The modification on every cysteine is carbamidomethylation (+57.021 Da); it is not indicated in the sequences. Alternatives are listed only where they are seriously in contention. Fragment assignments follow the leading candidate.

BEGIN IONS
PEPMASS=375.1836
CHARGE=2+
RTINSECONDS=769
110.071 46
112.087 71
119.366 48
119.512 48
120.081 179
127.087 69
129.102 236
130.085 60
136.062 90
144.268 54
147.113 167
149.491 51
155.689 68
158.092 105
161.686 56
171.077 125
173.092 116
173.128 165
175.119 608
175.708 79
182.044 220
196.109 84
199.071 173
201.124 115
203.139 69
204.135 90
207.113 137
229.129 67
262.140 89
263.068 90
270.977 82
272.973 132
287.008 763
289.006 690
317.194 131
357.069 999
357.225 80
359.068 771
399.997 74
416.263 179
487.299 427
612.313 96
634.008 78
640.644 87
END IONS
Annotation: y1 +R = 175.12 | y3 +AA = 317.19 | y4 +V = 416.26 | y5 +A = 487.30 | b2 +DM[+15.9949] = 263.07 | y1-NH3 = 158.09 | y2-NH3 = 229.13 | b2-CH4SO = 199.07 | Imm-R-NH3 = 112.09
Proposed peptide: DM[+15.9949]AVAAR, almost certain
Chemical formula: C29H52N10O11S
Monoisotopic mass: 748.3538 Da
Precursor mass error: -1.5 ppm
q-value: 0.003

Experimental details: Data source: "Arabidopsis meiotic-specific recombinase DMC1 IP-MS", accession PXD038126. Taxon: Arabidopsis thaliana. Sample conditions: treatment: anti-FLAG immunoprecipitation. Proteins were cut into peptides with trypsin. Instrument and fragmentation method: Orbitrap Fusion Lumos, HCD.